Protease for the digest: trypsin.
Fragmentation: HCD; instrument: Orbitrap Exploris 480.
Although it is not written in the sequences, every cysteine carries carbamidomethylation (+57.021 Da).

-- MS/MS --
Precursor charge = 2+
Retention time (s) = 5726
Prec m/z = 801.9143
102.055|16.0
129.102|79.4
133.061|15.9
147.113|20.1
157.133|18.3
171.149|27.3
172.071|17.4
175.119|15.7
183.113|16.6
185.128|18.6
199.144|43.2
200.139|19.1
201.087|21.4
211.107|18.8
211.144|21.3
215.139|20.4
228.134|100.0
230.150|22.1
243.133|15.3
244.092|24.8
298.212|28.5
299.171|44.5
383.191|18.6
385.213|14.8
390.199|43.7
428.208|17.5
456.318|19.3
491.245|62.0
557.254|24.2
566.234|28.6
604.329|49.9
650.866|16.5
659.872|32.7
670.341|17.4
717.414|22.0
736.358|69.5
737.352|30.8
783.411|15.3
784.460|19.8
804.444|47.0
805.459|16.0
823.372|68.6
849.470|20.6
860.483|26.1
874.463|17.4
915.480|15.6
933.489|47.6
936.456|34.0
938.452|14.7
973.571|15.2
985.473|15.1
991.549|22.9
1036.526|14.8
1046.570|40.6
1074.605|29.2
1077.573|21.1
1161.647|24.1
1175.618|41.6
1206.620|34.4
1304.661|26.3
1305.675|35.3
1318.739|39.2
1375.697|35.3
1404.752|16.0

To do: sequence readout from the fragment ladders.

The 2+ precursor at m/z 801.9143 corresponds to a neutral mass of 1601.814 Da.

The y ions, taken from the C-terminus, build up from water plus a proton (19.018):
y1 133.061: +114.043 = N
y3 390.199: +257.138 = a gap (could be E + K, or R + T, in either order)
y4 491.245: +101.046 = T
y5 604.329: +113.084 = L/I
y6 717.414: +113.085 = L/I
y7 804.444: +87.030 = S
y8 933.489: +129.045 = E
y9 1046.570: +113.081 = L/I
y10 1175.618: +129.048 = E
y11 1304.661: +129.043 = E
y12 1375.697: +71.036 = A
Between the last y ion and the whole peptide (MH+): 227.12 = a gap (could be A + R, or L/I + N, or Q + V, in either order)

We read the b series from the N-terminus, starting from a proton (1.007):
b2 228.134: +227.127 = a gap (could be A + R, or L/I + N, or Q + V, in either order)
b3 299.171: +71.037 = A
b5 557.254: +258.083 = a mass that would fit E + E
b6 670.341: +113.087 = L/I

Sequence with mass gaps: [227.127]AEELESLLT[257.138]N. L = Leu or Ile.

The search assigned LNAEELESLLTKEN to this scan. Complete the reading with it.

- LN: calculated 227.127, observed 227.127
- KE: calculated 257.138, observed 257.138
Peptide mass: 1601.815 Da (calculated).

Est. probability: 0.99
Fragment matches: 228.134 b2, 491.245 y4, 604.329 y5, 933.489 y8, 804.444 y7, 299.171 b3, 390.199 y3, 1175.618 y10, 1046.570 y9, 1375.697 y12, 1305.675 y11 iso1, 1304.661 y11, 244.092 y2-H2O, 557.254 b5, 230.150 int(TK), 717.414 y6, 201.087 int(AE), 215.139 int(LT), 456.318 int(LLTK), 200.139 a2, 211.107 b2-NH3, 670.341 b6, 102.055 imm E, 133.061 y1, 915.480 y8-H2O, 243.133 int(EL)